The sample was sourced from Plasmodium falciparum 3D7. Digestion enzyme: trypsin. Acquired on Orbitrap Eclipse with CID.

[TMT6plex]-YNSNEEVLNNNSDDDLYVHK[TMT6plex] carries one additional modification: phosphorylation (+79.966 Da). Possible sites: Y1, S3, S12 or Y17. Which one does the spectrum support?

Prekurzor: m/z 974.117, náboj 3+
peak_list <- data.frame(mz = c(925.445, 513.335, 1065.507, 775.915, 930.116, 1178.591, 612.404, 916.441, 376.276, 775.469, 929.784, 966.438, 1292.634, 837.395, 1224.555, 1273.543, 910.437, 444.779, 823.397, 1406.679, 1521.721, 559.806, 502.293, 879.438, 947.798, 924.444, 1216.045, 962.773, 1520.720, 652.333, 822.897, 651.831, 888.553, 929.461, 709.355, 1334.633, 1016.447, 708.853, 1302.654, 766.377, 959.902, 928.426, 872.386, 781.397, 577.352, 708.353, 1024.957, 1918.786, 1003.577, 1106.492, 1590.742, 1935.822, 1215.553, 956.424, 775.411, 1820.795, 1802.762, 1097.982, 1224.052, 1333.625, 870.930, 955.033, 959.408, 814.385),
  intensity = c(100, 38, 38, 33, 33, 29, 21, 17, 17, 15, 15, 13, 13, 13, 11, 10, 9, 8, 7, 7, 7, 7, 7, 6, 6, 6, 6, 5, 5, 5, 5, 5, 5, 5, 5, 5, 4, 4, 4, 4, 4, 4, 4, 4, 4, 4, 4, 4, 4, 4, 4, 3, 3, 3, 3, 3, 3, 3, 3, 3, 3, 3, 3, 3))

y5^2+ at 444.779, y7^2+ at 559.806 and y4 at 775.469 can be explained by S12 but not by Y17. With the modification on S12 there is a fit to b6 at 966.438, b7 at 1065.507 and b8 at 1178.591; with it on S3 there is not. The ions b6 at 966.438, b7 at 1065.507 and b8 at 1178.591 fit S12 and not Y1. Position of the modification: S12. Written out: [TMT6plex]-YNSNEEVLNNNS[Phospho]DDDLYVHK[TMT6plex].

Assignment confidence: 99%
Identified fragments: [(376.276, "y1"), (444.779, "y5^2+"), (502.293, "y6^2+"), (513.335, "y2"), (559.806, "y7^2+"), (612.404, "y3"), (651.831, "y9-98^2+"), (652.333, "y9-98^2+ iso1"), (708.353, "b4"), (708.853, "y10-98^2+"), (709.355, "y10-98^2+ iso1"), (775.469, "y4"), (822.897, "y12-98^2+"), (823.397, "y12-98^2+ iso1"), (837.395, "b5"), (879.438, "y13-98^2+"), (888.553, "y5"), (928.426, "y13^2+"), (966.438, "b6"), (1003.577, "y6"), (1065.507, "b7"), (1178.591, "b8"), (1224.052, "b19-98^2+"), (1292.634, "b9"), (1302.654, "y9-98"), (1406.679, "b10"), (1520.720, "b11"), (1521.721, "b11 iso1"), (1802.762, "b13")]